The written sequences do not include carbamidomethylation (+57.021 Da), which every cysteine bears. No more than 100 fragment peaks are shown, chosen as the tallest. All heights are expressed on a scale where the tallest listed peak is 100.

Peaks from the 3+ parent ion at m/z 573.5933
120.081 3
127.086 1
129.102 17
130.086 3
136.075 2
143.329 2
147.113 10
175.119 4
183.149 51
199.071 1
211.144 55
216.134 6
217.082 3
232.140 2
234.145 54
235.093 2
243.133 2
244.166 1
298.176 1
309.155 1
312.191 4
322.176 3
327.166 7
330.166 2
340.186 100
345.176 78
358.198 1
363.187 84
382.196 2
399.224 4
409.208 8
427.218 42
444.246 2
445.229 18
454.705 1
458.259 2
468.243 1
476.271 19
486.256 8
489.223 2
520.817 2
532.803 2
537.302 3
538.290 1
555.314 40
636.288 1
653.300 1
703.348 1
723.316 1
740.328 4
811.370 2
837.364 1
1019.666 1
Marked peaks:
175.12: y1
740.33: y6
120.08: imm F
489.22: b4
811.37: y7
136.08: imm Y
837.36: b7
454.71: b8^2
636.29: b5
723.32: b6
653.30: y5
What it could be:
  RAM[Oxidation]NFSNAASNSNYR (confidence 90%)
Mods: oxidation on M3; Calculated mass: 1717.7591 Da; Explained intensity: 3%; Protein's organism: Moorella thermoacetica; Measured neutral mass: 1717.758 Da

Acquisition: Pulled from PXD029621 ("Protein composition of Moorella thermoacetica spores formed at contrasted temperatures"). The specimen is from Moorella thermoacetica ATCC 39073. Spores lysed by bead beating, proteins given a short SDS-PAGE migration and in-gel trypsin digestion; nanoLC C18 75-min gradient on a Q Exactive Plus, data-dependent HCD, label-free spectral counting. Sample details: strain: ATCC 39073; material: spores; treatment: sporulation at 55 °C; medium: meat liver agar; extract: total spore protein extract. Enzyme: trypsin. Peptides were fragmented with HCD and the spectra were recorded on Exactive Plus.